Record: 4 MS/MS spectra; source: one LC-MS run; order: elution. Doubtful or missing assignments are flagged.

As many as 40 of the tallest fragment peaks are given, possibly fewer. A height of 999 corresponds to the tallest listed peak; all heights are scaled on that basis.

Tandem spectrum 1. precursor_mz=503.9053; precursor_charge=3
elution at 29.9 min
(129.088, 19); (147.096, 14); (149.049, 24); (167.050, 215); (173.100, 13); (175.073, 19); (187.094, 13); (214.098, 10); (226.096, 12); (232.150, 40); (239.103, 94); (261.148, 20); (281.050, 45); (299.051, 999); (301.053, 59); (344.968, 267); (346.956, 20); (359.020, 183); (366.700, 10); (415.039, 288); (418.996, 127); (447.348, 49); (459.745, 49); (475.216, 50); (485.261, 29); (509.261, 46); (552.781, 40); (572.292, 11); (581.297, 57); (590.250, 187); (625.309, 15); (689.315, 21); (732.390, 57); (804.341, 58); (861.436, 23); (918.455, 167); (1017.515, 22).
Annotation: 732.390 -> y7, 366.700 -> y7^2, 861.436 -> y8, 918.455 -> y9, 1017.515 -> y10, 509.261 -> y10^2, 552.781 -> y11^2, 581.297 -> y12^2, 175.073 -> b2, 572.292 -> y12-H2O^2
Suggested sequence: SSSSGSVGESSSK(me)GPR
ID confidence: unlikely, 35%
Lower-ranked matches: none found
Observed mass: 1508.694 Da

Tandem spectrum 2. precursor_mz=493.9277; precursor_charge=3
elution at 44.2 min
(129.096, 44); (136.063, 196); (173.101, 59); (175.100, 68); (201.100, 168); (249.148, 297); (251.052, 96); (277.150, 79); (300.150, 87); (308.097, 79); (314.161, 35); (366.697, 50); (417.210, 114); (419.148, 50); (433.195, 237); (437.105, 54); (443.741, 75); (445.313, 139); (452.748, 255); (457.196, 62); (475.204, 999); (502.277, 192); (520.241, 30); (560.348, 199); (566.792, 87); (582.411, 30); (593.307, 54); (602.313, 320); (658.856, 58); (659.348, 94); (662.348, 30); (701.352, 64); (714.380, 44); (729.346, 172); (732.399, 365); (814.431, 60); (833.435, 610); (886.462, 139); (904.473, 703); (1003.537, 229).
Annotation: none
Suggested sequence: unassigned
Observed mass: 1478.761 Da

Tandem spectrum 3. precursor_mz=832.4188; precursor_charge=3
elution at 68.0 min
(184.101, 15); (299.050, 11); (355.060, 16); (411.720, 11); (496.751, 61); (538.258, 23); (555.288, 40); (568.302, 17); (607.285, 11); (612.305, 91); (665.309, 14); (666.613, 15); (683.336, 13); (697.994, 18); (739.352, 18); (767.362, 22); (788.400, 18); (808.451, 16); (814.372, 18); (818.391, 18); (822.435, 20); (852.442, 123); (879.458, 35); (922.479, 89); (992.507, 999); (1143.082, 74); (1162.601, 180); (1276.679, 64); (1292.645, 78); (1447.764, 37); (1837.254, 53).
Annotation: 555.288 -> y5, 612.305 -> y6, 1162.601 -> y11, 992.507 -> y20^2, 538.258 -> y5-NH3
Suggested sequence: KGRP(ox)GPP(ox)GVPGMP(ox)GPIGWPGPEGPR
ID confidence: unlikely, 15%
Lower-ranked matches: KGRP(ox)GPP(ox)GVP(ox)GMPGPIGWPGPEGPR (unlikely, 15%)
The fragments leave the site open.
Observed mass: 2494.235 Da

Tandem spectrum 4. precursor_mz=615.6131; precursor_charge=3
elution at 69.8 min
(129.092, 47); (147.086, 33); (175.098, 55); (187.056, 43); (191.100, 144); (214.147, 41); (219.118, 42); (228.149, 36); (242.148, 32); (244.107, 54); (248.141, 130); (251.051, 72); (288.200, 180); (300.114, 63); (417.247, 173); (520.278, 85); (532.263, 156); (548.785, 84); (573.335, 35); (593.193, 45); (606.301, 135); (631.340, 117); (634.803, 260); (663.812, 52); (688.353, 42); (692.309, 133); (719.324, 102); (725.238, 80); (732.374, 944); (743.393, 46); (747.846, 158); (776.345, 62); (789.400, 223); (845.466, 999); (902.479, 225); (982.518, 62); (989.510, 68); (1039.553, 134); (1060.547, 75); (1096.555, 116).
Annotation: 288.200 -> y2, 417.247 -> y3, 532.263 -> y4, 631.340 -> y5, 732.374 -> y6, 845.466 -> y7, 982.518 -> y8, 1039.553 -> y9, 520.278 -> y9^2, 606.301 -> y11^2, 663.812 -> y12^2, 719.324 -> y13-NH3^2, 776.345 -> y14-H2O^2, 248.141 -> a2
Suggested sequence: (cam)-AFDQDGDGHITVDELR
ID confidence: possible, 60%
Lower-ranked matches: AFDQDGDGH(cam)ITVDELR (unlikely, 10%)
The fragments leave the site open.
Observed mass: 1843.817 Da

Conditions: The sample analysed here came from Homo sapiens. Sample details: material: skin tissue, formalin-fixed paraffin-embedded, laser-capture microdissected; clinical group: normal skin. Protease used: trypsin. Acquisition instrument: LTQ Orbitrap.